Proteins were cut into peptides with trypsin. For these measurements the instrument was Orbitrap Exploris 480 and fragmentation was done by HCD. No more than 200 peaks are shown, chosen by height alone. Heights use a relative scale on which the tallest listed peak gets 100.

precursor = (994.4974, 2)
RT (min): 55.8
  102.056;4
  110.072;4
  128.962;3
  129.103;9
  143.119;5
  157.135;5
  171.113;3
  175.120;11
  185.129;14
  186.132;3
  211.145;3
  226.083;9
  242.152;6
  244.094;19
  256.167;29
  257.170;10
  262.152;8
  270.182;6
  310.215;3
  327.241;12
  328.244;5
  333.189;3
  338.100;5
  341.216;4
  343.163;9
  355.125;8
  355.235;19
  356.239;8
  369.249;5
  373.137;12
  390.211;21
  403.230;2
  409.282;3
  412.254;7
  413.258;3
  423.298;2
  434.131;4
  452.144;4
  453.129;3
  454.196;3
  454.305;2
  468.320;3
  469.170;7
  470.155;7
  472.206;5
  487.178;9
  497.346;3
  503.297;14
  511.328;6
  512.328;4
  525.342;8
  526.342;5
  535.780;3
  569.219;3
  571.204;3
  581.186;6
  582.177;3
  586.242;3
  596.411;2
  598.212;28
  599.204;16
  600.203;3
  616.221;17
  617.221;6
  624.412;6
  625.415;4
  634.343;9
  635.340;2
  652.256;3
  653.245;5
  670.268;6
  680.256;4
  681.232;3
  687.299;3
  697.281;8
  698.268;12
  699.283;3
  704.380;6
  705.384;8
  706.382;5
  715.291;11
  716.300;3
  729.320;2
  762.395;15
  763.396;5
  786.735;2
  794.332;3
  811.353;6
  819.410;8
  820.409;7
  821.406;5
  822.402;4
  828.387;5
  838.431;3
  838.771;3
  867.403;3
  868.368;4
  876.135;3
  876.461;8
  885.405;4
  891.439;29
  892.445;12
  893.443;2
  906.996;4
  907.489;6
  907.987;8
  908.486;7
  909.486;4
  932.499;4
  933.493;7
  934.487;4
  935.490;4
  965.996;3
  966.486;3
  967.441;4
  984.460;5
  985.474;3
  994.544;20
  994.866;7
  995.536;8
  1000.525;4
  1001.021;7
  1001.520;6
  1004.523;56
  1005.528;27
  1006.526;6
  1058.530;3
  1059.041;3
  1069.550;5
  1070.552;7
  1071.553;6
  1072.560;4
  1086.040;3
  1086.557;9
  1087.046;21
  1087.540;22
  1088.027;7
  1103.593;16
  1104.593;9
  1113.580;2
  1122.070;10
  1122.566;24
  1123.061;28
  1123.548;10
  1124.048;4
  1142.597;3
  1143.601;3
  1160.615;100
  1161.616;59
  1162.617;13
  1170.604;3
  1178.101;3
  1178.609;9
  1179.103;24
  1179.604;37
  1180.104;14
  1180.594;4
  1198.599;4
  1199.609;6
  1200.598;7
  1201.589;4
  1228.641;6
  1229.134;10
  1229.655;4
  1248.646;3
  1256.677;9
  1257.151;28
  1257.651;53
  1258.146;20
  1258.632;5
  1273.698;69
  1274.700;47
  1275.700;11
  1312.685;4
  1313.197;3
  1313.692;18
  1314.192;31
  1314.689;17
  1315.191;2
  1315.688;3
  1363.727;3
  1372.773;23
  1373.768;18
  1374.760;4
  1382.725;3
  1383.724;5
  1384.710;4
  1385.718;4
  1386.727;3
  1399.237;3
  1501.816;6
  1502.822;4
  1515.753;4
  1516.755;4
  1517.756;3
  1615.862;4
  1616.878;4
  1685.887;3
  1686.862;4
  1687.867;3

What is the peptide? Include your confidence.
#1 ENENEVLGVIEQMLGASR (prob. 99%)

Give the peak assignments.
102.056 (a1), 143.119 (internal LG-CO), 171.113 (internal LG), 175.120 (y1), 226.083 (b2-H2O), 242.152 (internal LGA), 244.094 (b2), 262.152 (y2), 270.182 (internal VLG), 333.189 (y3), 343.163 (internal NEV), 355.125 (b3-H2O), 369.249 (internal VLGV), 373.137 (b3), 390.211 (y4), 469.170 (b4-H2O), 470.155 (b4-NH3), 472.206 (internal ENEV), 487.178 (b4), 503.297 (y5), 598.212 (b5-H2O), 616.221 (b5), 617.221 (b5 13C), 634.343 (y6), 687.299 (a6), 697.281 (b6-H2O), 698.268 (b6-NH3), 715.291 (b6), 716.300 (b6 13C), 762.395 (y7), 763.396 (y7 13C), 811.353 (b7-NH3), 868.368 (b8-NH3), 885.405 (b8), 891.439 (y8), 892.445 (y8 13C), 893.443 (y8 13C2), 967.441 (b9-NH3), 984.460 (b9), 1004.523 (y9), 1005.528 (y9 13C), 1006.526 (y9 13C2), 1086.557 (y10-NH3), 1103.593 (y10), 1104.593 (y10 13C), 1142.597 (y11-H2O), 1143.601 (y11-H2O 13C), 1160.615 (y11), 1161.616 (y11 13C), 1162.617 (y11 13C2), 1256.677 (y12-NH3), 1273.698 (y12), 1274.700 (y12 13C), 1275.700 (y12 13C2), 1372.773 (y13), 1373.768 (y13 13C), 1374.760 (y13 13C2), 1501.816 (y14), 1502.822 (y14 13C), 1615.862 (y15), 1616.878 (y15 13C)

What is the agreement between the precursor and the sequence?
Calc. m/z 994.4913, error +6.1 ppm.

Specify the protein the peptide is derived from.
Translation initiation factor 1A (eif1a, Q6LZM1, Methanococcus maripaludis), residues 19 to 36.

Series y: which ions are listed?
y1, y2, y3, y4, y5, y6, y7, y8, y9, y10, y11, y12, y13, y14 and y15.

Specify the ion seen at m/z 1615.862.
Peak at m/z 1615.862, assigned y15: the last 15 residues (NEVLGVIEQMLGASR), charge 1+.